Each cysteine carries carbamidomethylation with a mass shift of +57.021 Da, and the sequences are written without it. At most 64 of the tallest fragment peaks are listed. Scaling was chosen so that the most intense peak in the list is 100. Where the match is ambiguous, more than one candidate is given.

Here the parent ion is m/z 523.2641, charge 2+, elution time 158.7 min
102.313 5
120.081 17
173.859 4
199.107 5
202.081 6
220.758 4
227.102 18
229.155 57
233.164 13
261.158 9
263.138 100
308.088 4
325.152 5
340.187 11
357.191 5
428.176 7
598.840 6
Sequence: SNPEIFEPL
Reliability: more likely than not, 80%
Alternatives: none in contention
Observed mass: 1044.514 Da
Fragment matches: 120.081 imm. F | 202.081 b2 | 229.155 y2 | 340.187 y3-H2O | 428.176 b4

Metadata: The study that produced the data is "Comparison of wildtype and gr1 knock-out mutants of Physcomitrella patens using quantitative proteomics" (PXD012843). Sample organism: Physcomitrium patens. Protein digestion was performed with trypsin. MS instrument: Q Exactive | fragmentation: HCD.